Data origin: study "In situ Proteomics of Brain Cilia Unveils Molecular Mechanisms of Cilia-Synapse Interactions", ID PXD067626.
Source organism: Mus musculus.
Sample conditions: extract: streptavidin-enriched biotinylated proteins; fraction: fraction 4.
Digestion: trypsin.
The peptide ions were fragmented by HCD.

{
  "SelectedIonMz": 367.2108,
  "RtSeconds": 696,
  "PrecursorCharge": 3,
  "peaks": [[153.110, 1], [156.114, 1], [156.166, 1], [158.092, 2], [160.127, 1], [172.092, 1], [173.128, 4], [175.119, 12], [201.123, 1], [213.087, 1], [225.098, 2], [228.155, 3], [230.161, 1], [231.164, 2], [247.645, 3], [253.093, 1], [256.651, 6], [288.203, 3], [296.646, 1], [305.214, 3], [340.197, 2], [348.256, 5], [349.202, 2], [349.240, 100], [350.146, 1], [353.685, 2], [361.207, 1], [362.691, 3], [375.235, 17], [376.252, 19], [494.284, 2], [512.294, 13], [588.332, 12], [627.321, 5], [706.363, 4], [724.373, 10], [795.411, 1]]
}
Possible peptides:
1) (+304.21)-APDHSLR (firm, 99%)
Calculated monoisotopic mass: 1098.6106 Da
Mass error: -0.1 ppm
Protein match: Tubulin-folding cofactor B (Tbcb, Q9D1E6)
Residues the ladder does not order: none
Labelled peaks:
- y1-17, 158.092
- int SL-28, 173.128
- y1, 175.119
- int SL, 201.123
- int PD, 213.087
- int HS, 225.098
- y4-18^2+, 247.645
- int DH, 253.093
- y4^2+, 256.651
- y2, 288.203
- whole tag, 305.214
- a1, 348.256
- int PDH, 350.146
- y6-18^2+, 353.685
- precursor-18^3+, 361.207
- y6^2+, 362.691
- y3, 375.235
- b1, 376.252
- y4-18, 494.284
- y4, 512.294
- b3, 588.332
- y5, 627.321
- y6-18, 706.363
- y6, 724.373